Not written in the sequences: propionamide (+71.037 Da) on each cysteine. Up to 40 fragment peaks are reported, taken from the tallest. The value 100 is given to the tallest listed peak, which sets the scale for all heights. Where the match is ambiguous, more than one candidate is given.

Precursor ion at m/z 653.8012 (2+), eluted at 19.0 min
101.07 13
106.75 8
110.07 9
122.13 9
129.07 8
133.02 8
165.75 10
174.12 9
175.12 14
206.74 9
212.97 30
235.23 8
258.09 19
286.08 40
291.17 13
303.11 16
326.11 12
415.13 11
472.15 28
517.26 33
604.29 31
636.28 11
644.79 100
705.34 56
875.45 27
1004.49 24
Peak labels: y3 at 291.17 | y5 at 517.26 | y6 at 604.29 | y7 at 705.34 | y9 at 875.45 | y10 at 1004.49 | b2 at 303.11 | b2-NH3 at 286.08 | b3-NH3 at 415.13 | b4-NH3 at 472.15 | a1 at 101.07 | precursor-H2O(2+) at 644.79
Matches:
* QCEGITSPEGSK: 99%
Formula: C52H87N15O22S; Calculated mass: 1305.5871 Da; Mass error: +0.6 ppm; Cleavages seen: 6 of 11; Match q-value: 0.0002; Species: Bos taurus; Neutral mass: 1305.588 Da; Residues whose order the peaks leave open: Q1-C2, G4-I5, P8-E9, G10-K12

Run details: The biological source of the sample is Bos taurus. Sample conditions: strain: German Holstein; material: kidney cortex and medulla; medium: total mixed ration, 15% crude protein. The digestion used trypsin. MS instrument: Q Exactive HF.